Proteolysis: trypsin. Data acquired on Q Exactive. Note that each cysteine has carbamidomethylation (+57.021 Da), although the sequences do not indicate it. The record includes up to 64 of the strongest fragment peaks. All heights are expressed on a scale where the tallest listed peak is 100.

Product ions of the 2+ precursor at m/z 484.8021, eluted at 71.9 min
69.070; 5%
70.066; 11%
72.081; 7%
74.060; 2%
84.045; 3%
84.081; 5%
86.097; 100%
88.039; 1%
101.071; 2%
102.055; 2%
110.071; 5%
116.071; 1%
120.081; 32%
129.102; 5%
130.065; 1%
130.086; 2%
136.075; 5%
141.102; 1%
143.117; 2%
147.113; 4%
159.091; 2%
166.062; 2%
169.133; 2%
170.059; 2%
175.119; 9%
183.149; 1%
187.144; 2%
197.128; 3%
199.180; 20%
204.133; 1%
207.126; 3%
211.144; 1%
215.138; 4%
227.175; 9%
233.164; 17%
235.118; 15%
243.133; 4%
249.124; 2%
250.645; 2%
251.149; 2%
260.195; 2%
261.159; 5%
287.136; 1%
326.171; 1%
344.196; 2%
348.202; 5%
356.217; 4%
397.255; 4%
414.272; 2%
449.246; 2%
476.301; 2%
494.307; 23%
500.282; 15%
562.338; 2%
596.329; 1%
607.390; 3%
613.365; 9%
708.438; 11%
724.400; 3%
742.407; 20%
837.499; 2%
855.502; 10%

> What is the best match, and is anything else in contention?
IFTLPHLK
Assignment confidence: near certain

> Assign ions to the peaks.
70.066	Imm-P
74.060	Imm-T
84.081	Imm-K-NH3
86.097	Imm-L/I
110.071	Imm-H
120.081	Imm-F
129.102	y1-H2O
130.086	y1-NH3
147.113	y1
183.149	internal-LP-CO
187.144	internal-TL-CO
197.128	internal-TL-H2O
207.126	internal-PH-CO
211.144	internal-LP
215.138	internal-TL
233.164	a2
235.118	internal-PH
249.124	internal-FT
251.149	internal-HL
260.195	y2
261.159	b2
344.196	b3-H2O
348.202	internal-LPH
397.255	y3
449.246	internal-TLPH
494.307	y4
607.390	y5
708.438	y6
837.499	y7-H2O
855.502	y7

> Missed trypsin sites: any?
There are none.

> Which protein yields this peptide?
LLGL (MEDL_1869, A0A8S3PRL2), residues 1036 to 1043 (shared; other genes: 1).

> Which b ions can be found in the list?
b2.